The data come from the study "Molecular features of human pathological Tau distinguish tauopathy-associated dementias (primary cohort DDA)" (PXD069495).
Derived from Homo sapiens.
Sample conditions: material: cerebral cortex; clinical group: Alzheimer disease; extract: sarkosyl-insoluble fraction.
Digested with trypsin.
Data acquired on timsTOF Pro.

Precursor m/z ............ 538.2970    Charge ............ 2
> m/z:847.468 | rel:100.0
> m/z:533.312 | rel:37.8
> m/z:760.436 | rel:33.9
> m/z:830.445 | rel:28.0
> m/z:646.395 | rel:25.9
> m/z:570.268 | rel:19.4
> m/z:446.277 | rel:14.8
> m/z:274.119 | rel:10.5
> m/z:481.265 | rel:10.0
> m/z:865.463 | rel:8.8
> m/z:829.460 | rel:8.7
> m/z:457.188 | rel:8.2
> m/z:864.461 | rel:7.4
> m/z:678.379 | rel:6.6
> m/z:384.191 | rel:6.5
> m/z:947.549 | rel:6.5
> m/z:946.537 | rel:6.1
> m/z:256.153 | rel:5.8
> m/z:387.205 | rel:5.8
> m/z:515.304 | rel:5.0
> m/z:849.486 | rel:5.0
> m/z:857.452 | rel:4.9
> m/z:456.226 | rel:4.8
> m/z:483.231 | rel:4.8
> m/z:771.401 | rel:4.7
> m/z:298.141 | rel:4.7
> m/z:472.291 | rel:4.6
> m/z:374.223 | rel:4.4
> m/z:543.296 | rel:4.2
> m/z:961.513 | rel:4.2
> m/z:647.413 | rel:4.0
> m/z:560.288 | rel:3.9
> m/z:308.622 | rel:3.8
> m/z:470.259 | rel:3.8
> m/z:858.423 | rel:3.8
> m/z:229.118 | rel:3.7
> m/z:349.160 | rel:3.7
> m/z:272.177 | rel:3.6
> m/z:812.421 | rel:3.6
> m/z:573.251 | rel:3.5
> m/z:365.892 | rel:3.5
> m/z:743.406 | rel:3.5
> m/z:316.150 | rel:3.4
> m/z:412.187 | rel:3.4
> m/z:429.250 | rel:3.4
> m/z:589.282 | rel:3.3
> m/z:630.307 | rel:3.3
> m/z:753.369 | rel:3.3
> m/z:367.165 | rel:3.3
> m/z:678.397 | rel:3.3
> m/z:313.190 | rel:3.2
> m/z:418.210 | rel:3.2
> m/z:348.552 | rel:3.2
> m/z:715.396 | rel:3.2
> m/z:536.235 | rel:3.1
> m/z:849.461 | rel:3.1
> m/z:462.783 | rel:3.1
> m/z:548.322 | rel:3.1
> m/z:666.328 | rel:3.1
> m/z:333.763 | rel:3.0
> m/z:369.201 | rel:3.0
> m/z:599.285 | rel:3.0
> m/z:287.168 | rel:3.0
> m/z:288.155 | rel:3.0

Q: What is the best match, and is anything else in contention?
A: [+42.0106]-SVSNLSWLK (almost certain, 99%)

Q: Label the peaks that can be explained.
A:
m/z 446.277: y3 +WLK
m/z 533.312: y4 +S
m/z 646.395: y5 +L
m/z 760.436: y6 +N
m/z 847.468: y7 +S
m/z 946.537: y8 +V
m/z 229.118: b2 +[+42.0106]-SV
m/z 316.150: b3 +S
m/z 630.307: b6 +NLS
m/z 429.250: y3-NH3
m/z 515.304: y4-H2O
m/z 743.406: y6-NH3
m/z 829.460: y7-H2O
m/z 830.445: y7-NH3
m/z 298.141: b3-H2O
m/z 412.187: b4-H2O
m/z 288.155: a3
m/z 274.119: int. SW
m/z 387.205: int. LSW
m/z 947.549: y8 13C

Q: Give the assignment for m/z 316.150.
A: The m/z 316.150 peak is b3, meaning the first 3 residues (SVS), charge 1+.